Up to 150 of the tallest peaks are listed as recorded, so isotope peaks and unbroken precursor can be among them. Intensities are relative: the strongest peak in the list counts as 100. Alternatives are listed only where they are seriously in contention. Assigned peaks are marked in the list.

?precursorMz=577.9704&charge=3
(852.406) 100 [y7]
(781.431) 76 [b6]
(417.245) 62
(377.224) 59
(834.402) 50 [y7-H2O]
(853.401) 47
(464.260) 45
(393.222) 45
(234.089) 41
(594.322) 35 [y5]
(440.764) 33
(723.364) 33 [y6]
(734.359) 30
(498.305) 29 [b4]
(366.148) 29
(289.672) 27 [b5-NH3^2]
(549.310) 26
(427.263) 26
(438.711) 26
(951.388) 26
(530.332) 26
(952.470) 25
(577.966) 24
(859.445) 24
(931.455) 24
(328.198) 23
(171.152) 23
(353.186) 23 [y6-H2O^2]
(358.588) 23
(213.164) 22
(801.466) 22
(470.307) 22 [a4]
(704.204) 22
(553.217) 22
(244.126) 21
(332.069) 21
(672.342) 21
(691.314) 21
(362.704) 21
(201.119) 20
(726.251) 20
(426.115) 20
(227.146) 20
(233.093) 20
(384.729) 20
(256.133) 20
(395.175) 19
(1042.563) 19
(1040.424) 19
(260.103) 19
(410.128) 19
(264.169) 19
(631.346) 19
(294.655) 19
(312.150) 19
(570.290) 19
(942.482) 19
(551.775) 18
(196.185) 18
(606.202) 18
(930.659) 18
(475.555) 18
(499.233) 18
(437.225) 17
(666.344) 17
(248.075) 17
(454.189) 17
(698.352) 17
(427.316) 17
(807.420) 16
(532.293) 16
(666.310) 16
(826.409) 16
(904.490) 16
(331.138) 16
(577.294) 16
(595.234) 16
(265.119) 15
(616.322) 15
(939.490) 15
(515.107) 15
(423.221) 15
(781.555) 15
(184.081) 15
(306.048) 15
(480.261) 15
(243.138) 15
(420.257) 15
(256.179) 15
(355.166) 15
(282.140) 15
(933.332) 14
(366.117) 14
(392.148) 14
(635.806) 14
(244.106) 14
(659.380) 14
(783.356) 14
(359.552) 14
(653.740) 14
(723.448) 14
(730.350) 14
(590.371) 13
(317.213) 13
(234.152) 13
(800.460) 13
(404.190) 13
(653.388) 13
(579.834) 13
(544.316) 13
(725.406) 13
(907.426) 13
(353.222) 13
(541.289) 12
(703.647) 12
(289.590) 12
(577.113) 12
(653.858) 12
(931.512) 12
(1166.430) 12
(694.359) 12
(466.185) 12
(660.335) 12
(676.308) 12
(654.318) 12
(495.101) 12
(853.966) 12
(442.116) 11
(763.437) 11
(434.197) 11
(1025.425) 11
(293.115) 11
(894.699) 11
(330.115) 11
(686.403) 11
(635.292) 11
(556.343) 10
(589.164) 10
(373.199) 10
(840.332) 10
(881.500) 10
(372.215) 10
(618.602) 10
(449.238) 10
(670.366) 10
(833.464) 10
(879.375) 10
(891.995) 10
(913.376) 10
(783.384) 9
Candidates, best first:
- IVREPWVEEDKFGK (prob. 90%)
PTMs: none
Molecular formula: C80H122N20O23
Theoretical neutral mass: 1730.8992 Da
Explained intensity: 14%
Backbone bonds with an ion: 5 of 13
From protein: 4-hydroxyphenylpyruvate dioxygenase (Hpd, P32755)
Organism: Rattus norvegicus

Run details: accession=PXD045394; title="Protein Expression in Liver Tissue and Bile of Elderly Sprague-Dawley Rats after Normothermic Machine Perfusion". Sample species: Rattus norvegicus. Sample conditions: strain: Sprague-Dawley; material: liver tissue. Peptides were generated by digestion with trypsin. Instrument | impact II.